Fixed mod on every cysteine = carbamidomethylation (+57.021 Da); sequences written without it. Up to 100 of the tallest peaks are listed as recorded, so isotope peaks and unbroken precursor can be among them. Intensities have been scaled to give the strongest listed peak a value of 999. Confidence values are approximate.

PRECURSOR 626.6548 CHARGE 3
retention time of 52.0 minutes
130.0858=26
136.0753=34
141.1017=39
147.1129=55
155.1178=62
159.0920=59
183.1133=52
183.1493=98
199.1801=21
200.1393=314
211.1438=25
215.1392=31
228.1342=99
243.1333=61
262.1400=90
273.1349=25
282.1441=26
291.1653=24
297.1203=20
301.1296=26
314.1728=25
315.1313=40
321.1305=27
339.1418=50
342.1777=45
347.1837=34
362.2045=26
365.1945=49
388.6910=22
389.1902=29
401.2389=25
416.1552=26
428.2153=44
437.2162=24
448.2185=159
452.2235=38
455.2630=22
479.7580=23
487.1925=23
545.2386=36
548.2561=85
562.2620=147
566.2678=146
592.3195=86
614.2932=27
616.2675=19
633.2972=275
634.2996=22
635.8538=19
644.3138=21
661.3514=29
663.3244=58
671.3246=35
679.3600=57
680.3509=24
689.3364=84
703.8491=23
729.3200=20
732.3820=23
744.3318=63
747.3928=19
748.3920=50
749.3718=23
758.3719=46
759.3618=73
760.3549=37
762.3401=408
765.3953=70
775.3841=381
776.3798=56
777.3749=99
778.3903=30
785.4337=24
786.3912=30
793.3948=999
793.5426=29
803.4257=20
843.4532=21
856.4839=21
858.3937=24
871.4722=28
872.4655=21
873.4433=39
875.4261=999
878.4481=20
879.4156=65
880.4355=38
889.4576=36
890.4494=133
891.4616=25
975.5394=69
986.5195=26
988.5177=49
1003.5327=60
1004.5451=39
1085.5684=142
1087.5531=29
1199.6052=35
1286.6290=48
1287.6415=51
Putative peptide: NINIHSNPIIEANWDK
Reliability: 99%
Close rivals: n/a
Modified residues: none | Theoretical neutral mass: 1876.9432 Da | Error: -0.3 ppm | Matched intensity: 74% | Cleavages seen: 14 of 15 | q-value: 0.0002 | Precursor neutral mass: 1876.943 Da | Residues the ladder does not order: N1-I2
What each peak is: {"130.0858": "y1-NH3", "147.1129": "y1", "159.0920": "W immonium", "183.1493": "int. PI-CO", "200.1393": "a2", "211.1438": "int. PI", "215.1392": "int. IE-CO", "228.1342": "b2", "243.1333": "int. IE", "262.1400": "y2", "273.1349": "int. NW-CO", "297.1203": "int. EAN-H2O", "301.1296": "int. NW", "314.1728": "int. IEA", "315.1313": "int. EAN", "321.1305": "int. HSN-H2O", "339.1418": "int. HSN", "342.1777": "b3", "365.1945": "int. NIH", "388.6910": "b7-NH3²⁺", "416.1552": "int. NWD", "428.2153": "int. IEAN", "437.2162": "b8-NH3²⁺", "448.2185": "y3", "452.2235": "int. NIHS", "455.2630": "b4", "487.1925": "int. ANWD", "545.2386": "y4-NH3", "562.2620": "y4", "592.3195": "b5", "616.2675": "y5-NH3", "633.2972": "y5", "634.2996": "y5 13C", "744.3318": "y6-H2O", "762.3401": "y6", "765.3953": "a7", "775.3841": "b7-H2O", "793.3948": "b7", "858.3937": "y7-NH3", "875.4261": "y7", "890.4494": "b8", "975.5394": "a9", "988.5177": "y8", "1003.5327": "b9", "1085.5684": "y9", "1199.6052": "y10", "1286.6290": "y11", "1287.6415": "y11 13C"}

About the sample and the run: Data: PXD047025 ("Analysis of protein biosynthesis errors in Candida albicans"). Sample source (organism): Candida albicans. The study develops mass spectrometry and bioinformatics pipelines to detect low-level amino acid misincorporation across the Candida albicans proteome. It compares a wild-type strain with an engineered strain that misincorporates leucine at high levels at CUG codons. Each lysate was split into 8 gel fractions, and the fractions were reinjected using exclusion lists. Conditions of this sample: strain: T0; genotype: wild type; material: cells; medium: YPD; time: exponential phase (OD 1.0-1.5). The protease here was trypsin. Mass spectrometer: Q Exactive.